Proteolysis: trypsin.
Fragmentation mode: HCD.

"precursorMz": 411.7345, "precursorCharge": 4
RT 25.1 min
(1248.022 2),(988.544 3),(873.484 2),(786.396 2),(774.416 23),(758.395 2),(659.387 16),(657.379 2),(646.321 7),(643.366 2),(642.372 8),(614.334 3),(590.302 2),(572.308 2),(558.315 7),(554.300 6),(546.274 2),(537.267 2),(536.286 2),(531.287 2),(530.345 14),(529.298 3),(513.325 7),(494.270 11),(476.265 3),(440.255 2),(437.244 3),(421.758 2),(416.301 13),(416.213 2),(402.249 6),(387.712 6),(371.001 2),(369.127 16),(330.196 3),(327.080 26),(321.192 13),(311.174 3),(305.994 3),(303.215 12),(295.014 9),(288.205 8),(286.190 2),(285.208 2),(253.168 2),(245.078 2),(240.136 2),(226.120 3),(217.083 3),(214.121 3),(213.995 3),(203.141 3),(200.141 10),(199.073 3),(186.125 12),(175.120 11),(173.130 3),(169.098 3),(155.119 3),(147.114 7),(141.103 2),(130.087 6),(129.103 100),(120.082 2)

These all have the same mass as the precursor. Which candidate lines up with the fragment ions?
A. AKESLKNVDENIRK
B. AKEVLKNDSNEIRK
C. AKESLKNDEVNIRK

Candidate A. Per candidate, the matched b and y ions number 15 for A, 6 for B and 11 for C.

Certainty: 99%
Ions assigned: 129.103 (y1-H2O), 130.087 (y1-NH3), 147.114 (y1), 200.141 (b2), 286.190 (y2-NH3), 303.215 (y2), 311.174 (b3-H2O), 321.192 (y5-H2O++), 330.196 (y5++), 387.712 (y6++), 416.213 (b4), 416.301 (y3), 437.244 (y7++), 494.270 (y8++), 529.298 (b5), 530.345 (y4), 558.315 (y9++), 659.387 (y5), 774.416 (y6), 873.484 (y7)